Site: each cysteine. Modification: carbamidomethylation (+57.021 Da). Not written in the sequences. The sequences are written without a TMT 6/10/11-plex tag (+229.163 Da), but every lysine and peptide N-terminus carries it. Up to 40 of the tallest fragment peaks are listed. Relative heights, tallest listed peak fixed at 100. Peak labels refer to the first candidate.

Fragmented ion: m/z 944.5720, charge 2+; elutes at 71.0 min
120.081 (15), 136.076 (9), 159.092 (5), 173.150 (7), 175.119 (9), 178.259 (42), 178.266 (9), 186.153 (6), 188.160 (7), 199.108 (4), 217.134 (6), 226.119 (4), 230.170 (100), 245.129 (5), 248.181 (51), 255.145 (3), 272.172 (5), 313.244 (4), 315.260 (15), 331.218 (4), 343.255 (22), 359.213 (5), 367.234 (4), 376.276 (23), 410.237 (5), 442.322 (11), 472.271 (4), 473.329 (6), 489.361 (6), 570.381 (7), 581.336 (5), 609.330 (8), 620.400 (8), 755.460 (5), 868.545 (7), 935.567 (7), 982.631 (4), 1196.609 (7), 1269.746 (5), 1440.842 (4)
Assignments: 376.276 is y1+, 489.361 is y2+, 620.400 is y3+, 343.255 is b1+, 442.322 is b2+, 570.381 is b3+, 755.460 is b5+, 868.545 is b6+, 315.260 is a1+, 935.567 is prec-H2O++, 230.170 is whole tag
ID: LVQQGLLTADMLK, 0.99
Precursor mass error: +1.3 ppm
Explained intensity: 46%
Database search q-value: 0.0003
Protein: ATP-dependent RNA helicase SUPV3L1, mitochondrial (Supv3l1, G3H6T7)
Location: 737-749
Protein's organism: Cricetulus griseus
Observed mass: 1887.129 Da

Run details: The sample originates from Cricetulus griseus. RIPA lysis, DTT/iodoacetamide, SP3 cleanup, on-bead trypsin digestion, TMT10plex labelling, pooling, basic reversed-phase fractionation into 24 fractions; nanoLC C18 90 min gradient, Orbitrap Fusion Lumos, data-dependent top-15 HCD MS2. Sample details: tmt channels: CHO-K1-IgG cells, CHL-YN-IgG cells, lung tissue (triplicates); fraction: 24. Proteins were proteolysed with trypsin. How were the spectra acquired? On Orbitrap Fusion Lumos, using HCD.